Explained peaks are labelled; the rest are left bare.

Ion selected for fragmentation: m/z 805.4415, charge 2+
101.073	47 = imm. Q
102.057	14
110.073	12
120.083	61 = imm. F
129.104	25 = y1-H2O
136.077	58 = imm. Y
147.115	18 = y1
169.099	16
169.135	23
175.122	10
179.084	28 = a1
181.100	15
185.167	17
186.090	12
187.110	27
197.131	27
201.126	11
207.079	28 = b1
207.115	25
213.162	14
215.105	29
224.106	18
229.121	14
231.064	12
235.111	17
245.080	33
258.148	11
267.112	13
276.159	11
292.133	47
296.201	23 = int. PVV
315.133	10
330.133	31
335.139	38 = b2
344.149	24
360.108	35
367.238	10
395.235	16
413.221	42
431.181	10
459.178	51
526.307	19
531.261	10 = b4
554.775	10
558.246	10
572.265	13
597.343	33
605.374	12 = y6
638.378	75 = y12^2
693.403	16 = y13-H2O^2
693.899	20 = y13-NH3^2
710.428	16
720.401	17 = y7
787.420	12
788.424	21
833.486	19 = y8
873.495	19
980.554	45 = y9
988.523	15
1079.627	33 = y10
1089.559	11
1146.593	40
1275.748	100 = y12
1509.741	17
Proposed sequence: (carb)-YQPVVFLDATTGKK
Chance of being right: 0.80
Other possibilities: none
Precursor neutral mass: 1608.868 Da

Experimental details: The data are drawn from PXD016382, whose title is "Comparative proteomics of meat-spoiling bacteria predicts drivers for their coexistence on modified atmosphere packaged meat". Sample details: material: bacterial cells; medium: meat simulation medium; time: exponential growth phase. The proteins underwent trypsin digestion. Peptides were fragmented with HCD and the spectra were recorded on Q Exactive HF-X.